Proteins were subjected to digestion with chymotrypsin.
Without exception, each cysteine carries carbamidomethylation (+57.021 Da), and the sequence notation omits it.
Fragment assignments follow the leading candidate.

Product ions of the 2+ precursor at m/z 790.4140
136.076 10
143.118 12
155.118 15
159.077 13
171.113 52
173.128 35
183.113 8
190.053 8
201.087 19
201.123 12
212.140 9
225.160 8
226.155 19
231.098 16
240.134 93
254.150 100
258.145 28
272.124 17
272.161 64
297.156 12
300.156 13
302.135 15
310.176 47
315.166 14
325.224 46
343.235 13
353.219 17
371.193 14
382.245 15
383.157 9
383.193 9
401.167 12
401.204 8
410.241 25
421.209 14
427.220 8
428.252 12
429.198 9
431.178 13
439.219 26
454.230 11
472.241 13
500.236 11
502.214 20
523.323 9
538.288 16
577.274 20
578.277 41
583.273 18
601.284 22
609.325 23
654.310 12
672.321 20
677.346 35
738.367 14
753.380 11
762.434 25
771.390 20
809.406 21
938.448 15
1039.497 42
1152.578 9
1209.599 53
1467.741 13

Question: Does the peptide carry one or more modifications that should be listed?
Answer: Modifications to report: none.

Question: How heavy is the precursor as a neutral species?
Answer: 1578.813 Da = 2 × (m/z − 1.00728).

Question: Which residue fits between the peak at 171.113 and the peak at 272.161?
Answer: Subtraction gives 101.048, which matches the residue mass of threonine (T) (101.048).

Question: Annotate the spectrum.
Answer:
y2 +KY: 310.176
y3 +E: 439.219
y4 +V: 538.288
y5 +A: 609.325
y6 +E: 738.367
y7 +A: 809.406
y8 +E: 938.448
y9 +T: 1039.497
y10 +L: 1152.578
y11 +G: 1209.599
b2 +IG: 171.113
b3 +T: 272.161
b5 +VG: 428.252
y3-H2O: 421.209
b3-H2O: 254.150
b4-H2O: 353.219
b5-H2O: 410.241
b6-H2O: 523.323
a2: 143.118
int GT: 159.077
int TV-CO: 173.128
int TV-H2O: 183.113
int EA: 201.087
int TV: 201.123
int TE: 231.098
int EK-H2O: 240.134
int EK: 258.145
int AEA: 272.124
int EAV: 300.156
int TEA: 302.135
int GTVG: 315.166
int AEAV: 371.193
int EAEA: 401.167
int GLTE: 401.204
int EAVE: 429.198
int TEAE: 431.178
imm(Y): 136.076

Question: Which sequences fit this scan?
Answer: IGTVGLTEAEAVEKY
Reliability: very high, 99%
Lower-ranked matches: none in contention